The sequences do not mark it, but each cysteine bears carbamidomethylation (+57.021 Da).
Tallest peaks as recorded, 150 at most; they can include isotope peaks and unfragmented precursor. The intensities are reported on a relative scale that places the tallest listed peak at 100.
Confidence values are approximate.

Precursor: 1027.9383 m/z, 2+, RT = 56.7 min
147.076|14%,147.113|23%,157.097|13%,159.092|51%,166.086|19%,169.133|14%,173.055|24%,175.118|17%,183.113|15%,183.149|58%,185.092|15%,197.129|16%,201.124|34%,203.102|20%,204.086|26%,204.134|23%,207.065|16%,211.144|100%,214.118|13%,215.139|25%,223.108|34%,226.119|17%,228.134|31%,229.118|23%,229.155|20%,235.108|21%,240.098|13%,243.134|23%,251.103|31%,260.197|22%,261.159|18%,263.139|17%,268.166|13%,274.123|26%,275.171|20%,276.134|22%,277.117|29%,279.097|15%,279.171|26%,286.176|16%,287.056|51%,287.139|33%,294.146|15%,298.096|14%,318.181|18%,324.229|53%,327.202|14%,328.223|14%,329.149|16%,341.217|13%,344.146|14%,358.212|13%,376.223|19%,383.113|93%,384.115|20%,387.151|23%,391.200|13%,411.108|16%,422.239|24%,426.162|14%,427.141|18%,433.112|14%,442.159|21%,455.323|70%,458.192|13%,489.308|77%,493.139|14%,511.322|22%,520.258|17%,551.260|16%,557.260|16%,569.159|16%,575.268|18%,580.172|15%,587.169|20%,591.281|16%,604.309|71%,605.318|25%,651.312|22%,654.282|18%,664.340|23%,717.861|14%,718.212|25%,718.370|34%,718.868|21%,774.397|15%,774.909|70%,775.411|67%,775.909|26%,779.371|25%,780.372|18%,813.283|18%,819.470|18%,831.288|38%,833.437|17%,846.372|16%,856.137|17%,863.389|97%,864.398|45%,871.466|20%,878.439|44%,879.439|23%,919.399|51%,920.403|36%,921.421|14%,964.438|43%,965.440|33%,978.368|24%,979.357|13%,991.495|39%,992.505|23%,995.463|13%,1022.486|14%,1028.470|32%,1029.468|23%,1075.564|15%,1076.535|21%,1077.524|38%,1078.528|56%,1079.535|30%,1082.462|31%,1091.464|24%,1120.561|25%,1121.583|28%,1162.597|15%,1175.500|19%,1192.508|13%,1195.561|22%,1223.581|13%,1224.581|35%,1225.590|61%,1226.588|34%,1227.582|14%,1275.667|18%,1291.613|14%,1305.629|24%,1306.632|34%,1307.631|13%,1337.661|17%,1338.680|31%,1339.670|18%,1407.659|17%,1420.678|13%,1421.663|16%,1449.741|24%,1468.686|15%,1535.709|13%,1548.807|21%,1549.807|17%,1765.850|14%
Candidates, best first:
1. ECHCMLFLTPDNDFAGK, very strong, 99%
Modified residues: only the fixed ones
Elemental formula: C88H131N23O28S3
Mass error: -3.7 ppm
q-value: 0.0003
Neutral mass: 2053.862 Da
Fragment assignments:
y1: 147.11
y2: 204.13
y3: 275.17
y4: 422.24
b3: 427.14
b4-H2O: 569.16
b4: 587.17
y6: 651.31
b5: 718.21
b6-H2O: 813.28
b6: 831.29
y8-NH3: 846.37
y8: 863.39
y8 M+1: 864.40
y9: 964.44
y9 M+1: 965.44
b7: 978.37
y10: 1077.52
b8: 1091.46
b9: 1192.51
y11: 1224.58
y12: 1337.66

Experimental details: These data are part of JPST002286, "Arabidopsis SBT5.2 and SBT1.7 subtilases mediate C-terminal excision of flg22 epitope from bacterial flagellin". Sample conditions: organism: Arabidopsis thaliana; strain: Columbia; material: leaf apoplastic fluid; genotype: wild type; extract: Lys-C/trypsin digest. The digestion used trypsin. The peptide ions were fragmented by HCD; the mass spectrometer was Q Exactive.